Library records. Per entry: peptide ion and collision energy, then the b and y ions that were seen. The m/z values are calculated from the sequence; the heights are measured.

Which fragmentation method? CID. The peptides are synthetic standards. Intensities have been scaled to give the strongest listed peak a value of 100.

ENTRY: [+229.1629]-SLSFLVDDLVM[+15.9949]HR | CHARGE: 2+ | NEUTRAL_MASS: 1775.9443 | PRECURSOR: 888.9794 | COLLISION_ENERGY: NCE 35
mass	norm. int.	label
430.286	29	b2
517.318	29	b3
630.824	14	y10^2+
664.387	29	b4
671.366	71	y5
777.471	43	b5
786.393	57	y6
876.539	14	b6
991.566	86	b7
1000.488	14	y8
1106.593	100	b8
1113.572	14	y9
1318.746	29	b10

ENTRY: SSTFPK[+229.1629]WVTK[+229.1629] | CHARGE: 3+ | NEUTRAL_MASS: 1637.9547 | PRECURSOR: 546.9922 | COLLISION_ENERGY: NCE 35
mass	norm. int.	label
175.071	2	b2
276.119	2	b3
376.276	21	y1
381.739	1	y4^2+
423.187	8	b4
439.253	6	b6^2+
477.323	76	y2
520.240	14	b5
532.292	34	b7^2+
560.368	6	y5^2+
576.392	23	y3
581.827	59	b8^2+
608.895	100	y6^2+
632.350	12	b9^2+
682.429	5	y7^2+
732.953	10	y8^2+
762.471	5	y4
877.498	1	b6

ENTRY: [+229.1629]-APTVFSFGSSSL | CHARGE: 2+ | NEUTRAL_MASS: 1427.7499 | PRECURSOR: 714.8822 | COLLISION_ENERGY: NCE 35
mass	norm. int.	label
301.207	10	b1
306.166	4	y3
393.198	2	y4
450.219	14	y5
499.308	8	b3
597.288	100	y6
598.376	44	b4
684.320	26	y7
745.445	32	b5
831.388	18	y8
832.477	36	b6
930.457	2	y9
979.545	26	b7
1036.567	10	b8
1123.599	12	b9
1128.557	8	y11
1210.631	6	b10

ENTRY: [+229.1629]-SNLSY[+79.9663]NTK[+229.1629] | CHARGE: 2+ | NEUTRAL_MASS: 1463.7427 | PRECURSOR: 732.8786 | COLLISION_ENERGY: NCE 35
mass	norm. int.	label
317.202	12	b1
376.276	100	y1
417.702	21	y4^2+
431.245	25	b2
461.218	10	y5^2+
477.323	20	y2
544.329	22	b3
574.781	20	y7^2+
591.366	25	y3
631.361	31	b4
834.396	20	y4
874.391	8	b5
921.428	40	y5
988.434	19	b6
1034.512	29	y6
1089.482	28	b7
1148.555	16	y7

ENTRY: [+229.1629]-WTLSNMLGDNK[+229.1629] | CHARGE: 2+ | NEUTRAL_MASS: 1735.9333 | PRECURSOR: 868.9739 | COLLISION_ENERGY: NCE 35
mass	norm. int.	label
376.276	10	y1
388.229	7	y5^2+
416.250	21	b1
490.319	100	y2
517.297	23	b2
605.346	7	y3
630.381	21	b3
661.353	2	y10^2+
662.367	37	y4
717.413	16	b4
775.451	26	y5
831.456	25	b5
906.492	17	y6
962.497	31	b6
1020.535	20	y7
1075.581	29	b7
1107.567	40	y8
1132.602	7	b8
1220.651	20	y9
1247.629	84	b9
1321.698	32	y10
1361.672	6	b10

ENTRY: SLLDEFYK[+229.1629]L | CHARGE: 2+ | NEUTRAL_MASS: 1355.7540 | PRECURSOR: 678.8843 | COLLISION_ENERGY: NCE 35
mass	norm. int.	label
201.123	2	b2
314.207	4	b3
429.234	5	b4
489.360	39	y2
522.284	3	y6^2+
558.277	12	b5
578.826	14	y7^2+
613.337	100	b8^2+
635.368	2	y8^2+
652.423	47	y3
705.345	15	b6
799.492	30	y4
868.409	16	b7
928.534	10	y5
1043.561	16	y6
1156.645	3	y7

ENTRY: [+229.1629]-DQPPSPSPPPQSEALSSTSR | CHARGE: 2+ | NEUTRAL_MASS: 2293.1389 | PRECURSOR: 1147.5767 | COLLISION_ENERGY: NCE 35
mass	norm. int.	label
345.197	17	b1
363.199	1	y3
450.231	2	y4
473.256	38	b2
537.263	6	y5
570.308	11	b3
581.789	2	y11^2+
630.315	4	y12^2+
650.347	4	y6
667.361	2	b4
721.384	17	y7
754.393	27	b5
770.884	2	y15^2+
814.400	2	y16^2+
850.427	4	y8
851.446	3	b6
862.926	4	y17^2+
911.453	100	y18^2+
937.458	11	y9
938.478	54	b7
975.482	1	y19^2+
1035.531	3	b8
1065.517	1	y10
1132.584	4	b9
1162.570	13	y11
1259.623	20	y12
1356.675	96	y13
1357.695	49	b11
1443.707	6	y14
1444.727	5	b12
1540.760	48	y15
1573.770	6	b13
1627.792	9	y16
1644.807	3	b14
1724.845	20	y17
1757.891	5	b15
1821.898	42	y18
1844.923	1	b16
1931.955	3	b17
1949.956	9	y19

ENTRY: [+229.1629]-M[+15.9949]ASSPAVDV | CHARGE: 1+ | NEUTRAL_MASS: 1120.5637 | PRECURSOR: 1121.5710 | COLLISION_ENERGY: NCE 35
mass	norm. int.	label
377.206	4	b1
448.243	5	b2
500.271	3	y5
535.275	9	b3
622.307	33	b4
745.373	2	y8
790.397	18	b6
889.465	59	b7
1004.492	100	b8

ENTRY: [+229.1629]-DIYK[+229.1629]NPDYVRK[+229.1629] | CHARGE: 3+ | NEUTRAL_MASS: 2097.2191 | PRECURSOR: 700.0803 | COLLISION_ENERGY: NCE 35
mass	norm. int.	label
345.197	13	b1
376.276	21	y1
397.758	100	y4^2+
458.281	4	b2
489.805	3	b4^2+
503.798	10	y6^2+
546.826	18	b5^2+
560.819	9	y7^2+
595.353	3	b6^2+
621.345	6	b3
652.866	44	b7^2+
734.398	6	b8^2+
739.448	6	y8^2+
783.932	4	b9^2+
794.509	19	y4
820.980	15	y9^2+
861.983	25	b10^2+
877.522	34	y10^2+
978.602	3	b4
1006.588	6	y6
1092.645	7	b5
1120.631	3	y7
1304.725	32	b7

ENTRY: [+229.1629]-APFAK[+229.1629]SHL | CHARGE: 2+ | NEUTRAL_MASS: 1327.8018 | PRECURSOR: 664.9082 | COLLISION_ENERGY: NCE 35
mass	norm. int.	label
269.161	3	y2
301.207	41	b1
356.193	3	y3
392.748	1	y5^2+
466.282	1	y6^2+
487.315	16	b5^2+
514.808	29	y7^2+
530.831	13	b6^2+
545.328	7	b3
599.361	56	b7^2+
616.366	22	b4
713.451	7	y4
784.488	7	y5
931.556	4	y6
973.624	6	b5
1028.609	100	y7
1060.656	4	b6

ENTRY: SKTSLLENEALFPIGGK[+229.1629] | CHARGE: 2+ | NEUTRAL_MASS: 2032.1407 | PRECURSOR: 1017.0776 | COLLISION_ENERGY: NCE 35
mass	norm. int.	label
376.276	31	y1
490.319	9	y3
501.759	1	b9^2+
580.847	1	y9^2+
603.403	100	y4
700.456	15	y5
702.390	1	y11^2+
715.880	12	b13^2+
758.932	3	y12^2+
759.425	4	b7
772.422	7	b14^2+
815.474	1	y13^2+
829.443	3	b16^2+
847.524	7	y6
858.990	6	y14^2+
873.468	3	b8
909.514	3	y15^2+
960.608	6	y7
973.562	7	y16^2+
1002.510	6	b9
1031.645	12	y8
1073.547	1	b10
1160.688	3	y9
1186.631	6	b11
1274.731	4	y10
1333.700	4	b12
1430.753	45	b13
1543.837	10	b14
1629.941	3	y13
1657.880	10	b16

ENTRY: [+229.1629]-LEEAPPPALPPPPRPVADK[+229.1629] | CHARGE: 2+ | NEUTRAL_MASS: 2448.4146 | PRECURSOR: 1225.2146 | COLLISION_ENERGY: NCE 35
mass	norm. int.	label
343.254	2	b1
376.276	11	y1
472.297	17	b2
601.339	51	b3
651.890	4	y10^2+
672.377	75	b4
708.432	2	y11^2+
758.461	2	y5
769.429	16	b5
792.477	4	y13^2+
841.004	9	y14^2+
846.488	1	b14^2+
866.482	5	b6
889.530	44	y15^2+
925.049	10	y16^2+
980.067	2	b17^2+
989.570	4	y17^2+
1011.615	4	y7
1034.572	16	b8
1037.580	68	b18^2+
1054.091	2	y18^2+
1108.668	5	y8
1147.656	51	b9
1205.720	10	y9
1244.709	2	b10
1302.773	100	y10
1415.857	10	y11
1486.894	3	y12
1583.947	8	y13
1681.000	17	y14
1691.968	2	b14
1778.053	55	y15
1849.090	9	y16
1978.132	3	y17

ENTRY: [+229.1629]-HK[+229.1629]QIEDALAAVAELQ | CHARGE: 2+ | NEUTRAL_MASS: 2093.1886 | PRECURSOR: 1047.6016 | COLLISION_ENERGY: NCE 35
mass	norm. int.	label
640.872	6	b7^2+
697.414	14	b8^2+
724.487	2	b2
732.932	38	b9^2+
768.451	50	b10^2+
817.985	48	b11^2+
852.546	5	b3
853.504	35	b12^2+
918.025	89	b13^2+
965.630	7	b4
974.567	100	b14^2+
1000.531	1	y10
1094.672	2	b5
1209.699	9	b6
1280.736	3	b7
1393.820	5	b8
1464.858	5	b9
1535.895	4	b10
1634.963	2	b11
1706.000	1	b12